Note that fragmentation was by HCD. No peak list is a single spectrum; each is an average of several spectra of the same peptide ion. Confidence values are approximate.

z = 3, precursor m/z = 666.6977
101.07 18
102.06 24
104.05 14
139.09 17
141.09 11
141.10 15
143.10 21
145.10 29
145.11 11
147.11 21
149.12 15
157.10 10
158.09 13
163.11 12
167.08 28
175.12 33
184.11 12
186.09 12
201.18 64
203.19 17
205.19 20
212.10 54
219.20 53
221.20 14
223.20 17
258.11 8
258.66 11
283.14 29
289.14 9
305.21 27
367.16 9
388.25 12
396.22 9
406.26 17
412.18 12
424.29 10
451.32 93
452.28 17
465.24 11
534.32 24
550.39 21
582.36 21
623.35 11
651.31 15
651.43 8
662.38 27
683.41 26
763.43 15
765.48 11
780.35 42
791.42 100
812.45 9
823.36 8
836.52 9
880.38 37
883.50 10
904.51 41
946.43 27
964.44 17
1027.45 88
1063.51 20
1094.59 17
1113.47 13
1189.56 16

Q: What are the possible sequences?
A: [+304.2054]-C[+57.0215]GEEPSVVANTVK[+304.2054]
Match confidence: secure, 99%

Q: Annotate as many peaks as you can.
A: 102.06 Imm-E, 305.21 tag ion, 451.32 y1, 465.24 b1, 550.39 y2, 651.31 b3, 651.43 y3, 765.48 y4, 780.35 b4, 836.52 y5, 946.43 b6-H2O, 964.44 b6, 1063.51 b7
Looks chimeric with: [+304.2054]-TQQEIPNAETMK[+304.2054] (3+, m/z 666.70): 534.32 b2, 582.36 y2, 662.38 b3, 683.41 y3, 791.42 b4, 812.45 y4, 904.51 b5, 1094.59 y7